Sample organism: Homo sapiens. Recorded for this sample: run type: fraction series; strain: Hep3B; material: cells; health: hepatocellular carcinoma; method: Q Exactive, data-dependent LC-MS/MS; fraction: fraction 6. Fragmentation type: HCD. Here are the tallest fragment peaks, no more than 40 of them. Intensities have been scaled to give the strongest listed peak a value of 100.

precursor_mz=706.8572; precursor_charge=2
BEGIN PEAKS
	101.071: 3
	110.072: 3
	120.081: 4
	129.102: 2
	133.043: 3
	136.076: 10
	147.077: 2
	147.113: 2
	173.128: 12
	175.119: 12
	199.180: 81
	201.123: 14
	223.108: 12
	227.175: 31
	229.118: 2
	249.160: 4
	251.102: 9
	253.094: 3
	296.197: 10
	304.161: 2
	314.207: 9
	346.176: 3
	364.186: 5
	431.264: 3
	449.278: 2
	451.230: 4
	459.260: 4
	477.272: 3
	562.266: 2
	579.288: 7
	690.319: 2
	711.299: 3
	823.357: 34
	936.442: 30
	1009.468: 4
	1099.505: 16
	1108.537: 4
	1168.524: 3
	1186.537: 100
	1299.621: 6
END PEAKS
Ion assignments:
175.119	y1
304.161	y2
451.230	y3
579.288	y4
823.357	y6
936.442	y7
1099.505	y8
1186.537	y9
1299.621	y10
227.175	b2
314.207	b3
477.272	b4
562.266	y4-NH3
690.319	y5-H2O
1168.524	y9-H2O
296.197	b3-H2O
459.260	b4-H2O
199.180	a2
449.278	a4
173.128	internal-IS-CO
201.123	internal-IS
223.108	internal-SY-CO
229.118	internal-ID
251.102	internal-SY
346.176	internal-ISY-H2O
364.186	internal-ISY
101.071	imm Q
120.081	imm F
136.076	imm Y
Best match: IISYIDEQFER (prob. 99%)
PTMs: none
Monoisotopic mass: 1411.6983 Da
Precursor mass error: +1.1 ppm
Explained intensity: 93%
Source protein: Septin-2 (SEPTIN2, Q15019)
Position in protein: 118-128
Organism: Homo sapiens
Precursor neutral mass: 1411.700 Da
Order taken from the database: D6-E7